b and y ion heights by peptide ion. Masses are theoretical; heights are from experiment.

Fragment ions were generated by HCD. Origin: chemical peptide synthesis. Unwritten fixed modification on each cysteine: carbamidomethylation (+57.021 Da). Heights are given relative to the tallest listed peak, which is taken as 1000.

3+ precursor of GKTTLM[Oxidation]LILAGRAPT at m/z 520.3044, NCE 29
685.3992 / 1000 "y7"
572.3151 / 720 "y6"
501.2780 / 460 "y5"
761.4226 / 410 "b7"
648.3385 / 200 "b6"
324.6729 / 150 "b6++"
874.5067 / 140 "b8"
381.2149 / 110 "b7++"
343.2032 / 80 "y7++"
186.1237 / 70 "b2"
798.4832 / 60 "y8"
217.1183 / 40 "y2"
437.7570 / 40 "b8++"
671.8974 / 40 "b13++"
286.6612 / 30 "y6++"
987.5907 / 30 "b9"
911.5673 / 20 "y9"
120.0655 / 10 "y1"
287.1714 / 10 "b3"
444.2565 / 10 "y4"
494.2990 / 10 "b9++"
636.3788 / 10 "b12++"

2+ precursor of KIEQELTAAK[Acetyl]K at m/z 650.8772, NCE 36
317.2183 / 1000 "y2"
388.2554 / 554 "y3"
1059.5681 / 554 "y9"
560.3402 / 500 "y5"
459.2926 / 464 "y4"
147.1128 / 339 "y1"
913.4989 / 321 "b8"
673.4243 / 286 "y6"
802.4669 / 286 "y7"
984.5360 / 232 "b9"
930.5255 / 196 "y8"
1172.6521 / 179 "y10"
242.1863 / 161 "b2"
741.4141 / 107 "b6"
628.3301 / 89 "b5"
842.4618 / 89 "b7"
499.2875 / 36 "b4"
1154.6416 / 36 "b10"

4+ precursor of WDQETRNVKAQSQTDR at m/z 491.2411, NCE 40
606.2842 / 1000 "y5"
175.1190 / 900 "y1"
805.3799 / 667 "y7"
391.1936 / 483 "y3"
734.3428 / 383 "y6"
519.2521 / 283 "y4"
766.8924 / 150 "y13++"
290.1459 / 133 "y2"
702.3711 / 133 "y12++"
933.4749 / 100 "y8"
468.5832 / 83 "y12+++"
467.2411 / 67 "y8++"
302.1135 / 50 "b2"
592.6259 / 50 "y15+++"
651.8473 / 33 "y11++"
511.5974 / 17 "y13+++"
1029.4749 / 17 "b8"